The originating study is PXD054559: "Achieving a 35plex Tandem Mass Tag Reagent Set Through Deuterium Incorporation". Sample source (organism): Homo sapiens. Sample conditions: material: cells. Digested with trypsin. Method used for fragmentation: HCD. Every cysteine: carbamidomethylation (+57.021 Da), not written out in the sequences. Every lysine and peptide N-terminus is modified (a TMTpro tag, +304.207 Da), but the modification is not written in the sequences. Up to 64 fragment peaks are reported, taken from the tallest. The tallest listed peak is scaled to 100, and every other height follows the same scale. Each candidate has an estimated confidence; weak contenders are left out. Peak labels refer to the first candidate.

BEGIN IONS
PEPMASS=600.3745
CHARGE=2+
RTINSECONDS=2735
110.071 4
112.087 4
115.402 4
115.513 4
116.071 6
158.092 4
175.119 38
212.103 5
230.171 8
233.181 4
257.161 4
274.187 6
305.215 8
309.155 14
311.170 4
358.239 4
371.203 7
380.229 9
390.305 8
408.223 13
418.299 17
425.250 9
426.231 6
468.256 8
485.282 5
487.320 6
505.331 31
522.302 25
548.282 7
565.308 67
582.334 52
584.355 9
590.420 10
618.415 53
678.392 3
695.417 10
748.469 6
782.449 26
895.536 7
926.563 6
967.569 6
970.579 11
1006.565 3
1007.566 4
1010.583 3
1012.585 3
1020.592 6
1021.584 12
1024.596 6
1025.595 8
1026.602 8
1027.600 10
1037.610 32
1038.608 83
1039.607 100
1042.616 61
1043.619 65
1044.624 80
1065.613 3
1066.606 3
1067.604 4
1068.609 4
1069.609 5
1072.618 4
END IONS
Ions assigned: y1 175.119 | y2 274.187 | y4 485.282 | y5 582.334 | y6 695.417 | y7 782.449 | b1 418.299 | b2 505.331 | b3 618.415 | b6 926.563 | y1-NH3 158.092 | y2-NH3 257.161 | y3-NH3 371.203 | y4-NH3 468.256 | y5-NH3 565.308 | y6-NH3 678.392 | b2-H2O 487.320 | a1 390.305 | a3 590.420 | int. PPN 309.155 | int. PNV 311.170 | int. PPNV 408.223 | immonium R-NH3 112.087 | whole tag 305.215
Best match: LSLPPNVR, probability 0.99
Mods: only the fixed ones | Theoretical neutral mass: 1198.7358 Da | Mass error: -1.2 ppm | Intensity explained: 39% | Bonds covered: 6 of 7 | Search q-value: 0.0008 | Protein match: Cytoplasmic dynein 1 heavy chain 1 (DYNC1H1, Q14204) | Precursor neutral mass: 1198.734 Da